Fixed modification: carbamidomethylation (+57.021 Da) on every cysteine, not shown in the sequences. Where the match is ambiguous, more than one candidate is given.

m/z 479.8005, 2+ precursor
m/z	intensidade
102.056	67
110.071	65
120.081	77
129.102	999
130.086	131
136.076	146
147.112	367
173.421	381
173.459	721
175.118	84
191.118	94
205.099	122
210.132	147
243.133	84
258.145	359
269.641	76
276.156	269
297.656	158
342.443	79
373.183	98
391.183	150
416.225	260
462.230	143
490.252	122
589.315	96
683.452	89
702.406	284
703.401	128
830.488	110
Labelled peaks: [(147.11, "y1"), (276.16, "y2"), (391.18, "y3"), (490.25, "y4"), (589.32, "y5"), (702.41, "y6"), (830.49, "y7"), (683.45, "b6"), (129.10, "y1-H2O"), (130.09, "y1-NH3"), (258.15, "y2-H2O"), (102.06, "Imm-E")]
Best match: KKLVVDEK
Estimated probability: 99%
Mods: none; Monoisotopic mass: 957.5859 Da; Share of listed intensity explained: 51%; Bond coverage: 7 of 7; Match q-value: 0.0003; Source protein: CinA-like protein (FN1929, Q8RHR9); Residues: 87-94; Measured neutral mass: 957.586 Da

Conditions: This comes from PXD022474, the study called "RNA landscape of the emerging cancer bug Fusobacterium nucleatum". The sample material stems from Fusobacterium nucleatum subsp. nucleatum ATCC 23726. Conditions of this sample: strain: ATCC 23726. Proteins were subjected to digestion with trypsin. Setup: Orbitrap Fusion, HCD.